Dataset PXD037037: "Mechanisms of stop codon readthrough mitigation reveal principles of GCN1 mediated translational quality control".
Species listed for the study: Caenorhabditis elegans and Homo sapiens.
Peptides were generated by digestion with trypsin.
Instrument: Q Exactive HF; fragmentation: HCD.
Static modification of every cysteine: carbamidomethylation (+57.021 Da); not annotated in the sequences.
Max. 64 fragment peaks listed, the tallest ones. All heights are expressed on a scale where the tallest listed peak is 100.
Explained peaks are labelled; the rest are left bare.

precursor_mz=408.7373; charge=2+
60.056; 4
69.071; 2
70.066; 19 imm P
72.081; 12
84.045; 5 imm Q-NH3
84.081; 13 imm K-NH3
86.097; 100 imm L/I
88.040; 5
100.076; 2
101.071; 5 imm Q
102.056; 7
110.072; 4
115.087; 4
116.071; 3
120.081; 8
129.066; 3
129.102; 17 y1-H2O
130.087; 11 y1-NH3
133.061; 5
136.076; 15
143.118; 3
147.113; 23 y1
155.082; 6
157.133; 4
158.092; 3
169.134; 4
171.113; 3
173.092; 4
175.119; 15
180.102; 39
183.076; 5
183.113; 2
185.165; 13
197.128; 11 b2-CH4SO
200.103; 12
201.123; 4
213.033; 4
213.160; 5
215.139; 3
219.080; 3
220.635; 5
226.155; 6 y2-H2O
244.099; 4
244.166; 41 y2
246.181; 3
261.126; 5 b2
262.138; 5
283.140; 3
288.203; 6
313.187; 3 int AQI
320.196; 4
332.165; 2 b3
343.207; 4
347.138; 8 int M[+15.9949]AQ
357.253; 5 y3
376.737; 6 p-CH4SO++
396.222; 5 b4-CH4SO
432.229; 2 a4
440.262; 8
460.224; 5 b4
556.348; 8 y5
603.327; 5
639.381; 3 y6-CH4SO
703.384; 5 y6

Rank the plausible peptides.
LM[+15.9949]AQIPK 99%

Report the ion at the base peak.
What appears at m/z 86.097 is imm L/I, namely the immonium ion of leucine or isoleucine.

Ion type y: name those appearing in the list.
y1, y2, y3, y5 and y6.

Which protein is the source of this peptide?
Receptor-mediated endocytosis 1 isoform II (Q7KFZ3, Caenorhabditis elegans), residues 673 to 679; it is shared, with other genes numbering 1.